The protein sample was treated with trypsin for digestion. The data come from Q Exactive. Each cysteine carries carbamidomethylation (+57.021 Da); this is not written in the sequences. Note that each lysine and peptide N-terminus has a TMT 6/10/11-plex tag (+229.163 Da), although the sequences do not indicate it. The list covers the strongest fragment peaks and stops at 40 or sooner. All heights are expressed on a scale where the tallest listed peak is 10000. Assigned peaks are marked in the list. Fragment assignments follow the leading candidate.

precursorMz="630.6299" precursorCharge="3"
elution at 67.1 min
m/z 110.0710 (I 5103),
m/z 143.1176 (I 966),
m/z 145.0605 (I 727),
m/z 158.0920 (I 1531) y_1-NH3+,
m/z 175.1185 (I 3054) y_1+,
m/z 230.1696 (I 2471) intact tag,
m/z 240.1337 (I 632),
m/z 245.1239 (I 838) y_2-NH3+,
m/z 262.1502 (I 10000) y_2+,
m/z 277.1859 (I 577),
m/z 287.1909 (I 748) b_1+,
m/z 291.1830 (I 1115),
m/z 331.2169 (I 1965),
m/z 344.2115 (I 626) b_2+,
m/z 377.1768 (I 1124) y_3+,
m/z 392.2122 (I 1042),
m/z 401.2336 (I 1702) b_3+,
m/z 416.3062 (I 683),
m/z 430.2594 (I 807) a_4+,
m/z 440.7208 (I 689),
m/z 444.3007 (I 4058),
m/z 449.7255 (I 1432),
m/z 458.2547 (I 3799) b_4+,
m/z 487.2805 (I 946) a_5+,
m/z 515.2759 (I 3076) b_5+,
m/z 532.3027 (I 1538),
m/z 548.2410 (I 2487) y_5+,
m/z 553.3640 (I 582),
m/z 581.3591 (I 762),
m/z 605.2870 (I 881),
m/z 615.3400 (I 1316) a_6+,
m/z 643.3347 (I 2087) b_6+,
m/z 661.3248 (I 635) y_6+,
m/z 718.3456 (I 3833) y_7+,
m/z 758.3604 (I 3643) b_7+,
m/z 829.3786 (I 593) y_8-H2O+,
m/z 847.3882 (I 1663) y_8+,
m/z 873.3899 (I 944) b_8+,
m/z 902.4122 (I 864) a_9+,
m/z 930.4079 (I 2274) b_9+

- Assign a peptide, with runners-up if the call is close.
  {"GGGGGQDN(+0.98)GLEGLGNDSR": 0.99}

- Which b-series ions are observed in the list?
  b1, b2, b3, b4, b5, b6, b7, b8 and b9.

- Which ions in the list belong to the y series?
  y1, y2, y3, y5, y6, y7 and y8.

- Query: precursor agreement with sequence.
  m/z calculated: 630.6311. Resulting error: -1.9 ppm.